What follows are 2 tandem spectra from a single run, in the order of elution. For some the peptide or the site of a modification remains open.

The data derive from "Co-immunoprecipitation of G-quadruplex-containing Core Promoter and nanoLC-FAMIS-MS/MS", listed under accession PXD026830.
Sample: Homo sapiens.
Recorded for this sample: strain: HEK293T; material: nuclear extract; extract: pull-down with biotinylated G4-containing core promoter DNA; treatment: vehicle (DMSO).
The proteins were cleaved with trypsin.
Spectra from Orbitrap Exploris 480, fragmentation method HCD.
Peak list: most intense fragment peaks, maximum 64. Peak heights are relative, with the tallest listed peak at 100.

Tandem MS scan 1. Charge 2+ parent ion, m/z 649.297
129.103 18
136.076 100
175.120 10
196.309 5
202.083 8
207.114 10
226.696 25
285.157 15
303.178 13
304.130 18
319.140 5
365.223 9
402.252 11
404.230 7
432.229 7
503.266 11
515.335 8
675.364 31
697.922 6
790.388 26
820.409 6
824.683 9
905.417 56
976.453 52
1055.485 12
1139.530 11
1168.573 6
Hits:
* GTYADDC(cam)LVQR (99%)
PTMs: carbamidomethylation on C7
Elemental formula: C53H84N16O20S
Bond coverage: 9 of 10
Protein match: rRNA-processing protein FCF1 homolog (FCF1, Q9Y324)
Measured neutral mass: 1296.579 Da
Marked peaks: 136.08: immonium Y, 905.42: y7, 976.45: y8, 675.36: y5, 790.39: y6, 304.13: b3-H2O, 303.18: y2, 1139.53: y9, 402.25: y3, 175.12: y1, 515.34: y4

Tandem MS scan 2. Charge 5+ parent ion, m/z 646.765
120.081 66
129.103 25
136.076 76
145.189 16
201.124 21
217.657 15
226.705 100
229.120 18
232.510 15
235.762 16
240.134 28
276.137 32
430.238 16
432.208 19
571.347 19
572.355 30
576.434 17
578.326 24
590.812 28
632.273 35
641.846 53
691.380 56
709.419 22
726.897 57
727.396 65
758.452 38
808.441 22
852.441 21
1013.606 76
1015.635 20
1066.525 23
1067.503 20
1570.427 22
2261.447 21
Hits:
* FFHPKPVPGFQVAYVVFQKPSGVSAALALK (60%)
Measured neutral mass: 3228.789 Da
Marked peaks: 1013.61: y11, 136.08: immonium Y, 120.08: immonium F, 727.40: b13 2+ iso1, 726.90: b13 2+, 691.38: b12 2+, 641.85: b11 2+, 758.45: y15 2+, 276.14: internal-FQ, 129.10: y1-H2O, 432.21: b3